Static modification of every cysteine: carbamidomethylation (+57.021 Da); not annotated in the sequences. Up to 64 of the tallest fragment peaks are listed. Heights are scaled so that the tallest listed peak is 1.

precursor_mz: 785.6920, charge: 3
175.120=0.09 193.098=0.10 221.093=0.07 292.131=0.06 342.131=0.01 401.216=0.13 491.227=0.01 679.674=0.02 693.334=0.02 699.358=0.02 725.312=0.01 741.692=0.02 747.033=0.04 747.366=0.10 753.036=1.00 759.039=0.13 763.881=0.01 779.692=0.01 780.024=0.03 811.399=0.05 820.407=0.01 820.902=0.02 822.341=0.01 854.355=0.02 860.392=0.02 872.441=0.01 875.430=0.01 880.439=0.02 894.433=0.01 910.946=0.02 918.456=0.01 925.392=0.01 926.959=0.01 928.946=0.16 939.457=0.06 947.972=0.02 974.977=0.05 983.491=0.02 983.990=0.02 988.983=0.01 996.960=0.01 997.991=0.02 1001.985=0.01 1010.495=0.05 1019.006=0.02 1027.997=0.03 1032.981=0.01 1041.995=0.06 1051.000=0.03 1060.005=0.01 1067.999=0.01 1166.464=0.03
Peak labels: 175.120 is y1, 193.098 is a2, 221.093 is b2, 292.131 is b3, 401.216 is y3, 491.227 is b6, 693.334 is y12-H3PO4^2, 699.358 is b14^2, 753.036 is p-H3PO4^3, 763.881 is b15^2, 779.692 is p-H2O^3, 780.024 is p-NH3^3, 820.902 is b16^2, 860.392 is y7-H3PO4, 872.441 is b9, 894.433 is b17^2, 928.946 is b18-H3PO4^2, 947.972 is y17-H3PO4^2, 983.491 is y18-H3PO4^2, 983.990 is y18-H3PO4^2 isotope, 996.960 is y17^2, 1019.006 is y19-H3PO4^2, 1041.995 is b20-H3PO4^2, 1067.999 is y19^2
Putative peptide: GYAAGAQPRPSANRENFS[Phospho]PER
Reliability: secure
Competing matches: n/a
Precursor mass error: -0.5 ppm | Share of listed intensity explained: 70% | Bond coverage: 11 of 20 | Neutral mass: 2354.054 Da | Residues the ladder does not order: G1-Y2, G5-A6, Q7-R9, P10-R14, P19-E20

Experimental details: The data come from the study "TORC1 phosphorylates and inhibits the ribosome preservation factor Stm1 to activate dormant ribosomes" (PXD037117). Species in the dataset: Saccharomyces cerevisiae and Homo sapiens. Conditions of this sample: extract: phosphopeptides (Fe(III)-IMAC enrichment). Data were collected on Orbitrap Fusion Lumos.